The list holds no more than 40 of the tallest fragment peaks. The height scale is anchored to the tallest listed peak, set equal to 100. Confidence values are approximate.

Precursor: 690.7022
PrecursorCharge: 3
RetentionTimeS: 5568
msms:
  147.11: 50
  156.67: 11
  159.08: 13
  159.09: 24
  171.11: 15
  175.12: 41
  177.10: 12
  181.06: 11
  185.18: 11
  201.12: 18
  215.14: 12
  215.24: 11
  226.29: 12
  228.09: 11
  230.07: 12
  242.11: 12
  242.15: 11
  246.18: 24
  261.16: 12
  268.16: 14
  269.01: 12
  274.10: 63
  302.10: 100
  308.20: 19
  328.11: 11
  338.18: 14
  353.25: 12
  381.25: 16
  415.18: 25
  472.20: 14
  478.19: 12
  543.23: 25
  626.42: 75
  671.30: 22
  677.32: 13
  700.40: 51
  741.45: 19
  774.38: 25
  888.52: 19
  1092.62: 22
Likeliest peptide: [+57.0215]-DELGAQPPLGFFDPLGLVK
ID confidence: possible
Alternatives: DE[+57.0215]LGAQPPLGFFDPLGLVK [unlikely]; D[+57.0215]ELGAQPPLGFFDPLGLVK [unlikely]
These differ only in where the modification sits.
Precursor neutral mass: 2069.085 Da
What each peak is (best match): y1 147.11 | int. LG 171.11 | int. LGA 242.15 | y2 246.18 | int. PLG 268.16 | a2 274.10 | b2 302.10 | int. PPL 308.20 | int. PLGL 381.25 | b3 415.18 | b4 472.20 | b5 543.23 | y6 626.42 | b6 671.30 | y13++ 700.40 | y7 741.45 | y8 888.52 | y10 1092.62

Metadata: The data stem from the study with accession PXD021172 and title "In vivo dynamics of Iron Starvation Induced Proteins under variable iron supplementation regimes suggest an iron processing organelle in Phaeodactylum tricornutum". Source species: Phaeodactylum tricornutum. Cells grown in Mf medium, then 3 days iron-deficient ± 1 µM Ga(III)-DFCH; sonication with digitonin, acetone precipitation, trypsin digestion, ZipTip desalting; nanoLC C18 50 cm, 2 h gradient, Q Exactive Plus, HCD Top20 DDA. The sample: material: cells. Proteins were digested with trypsin. MS instrument: Q Exactive Plus.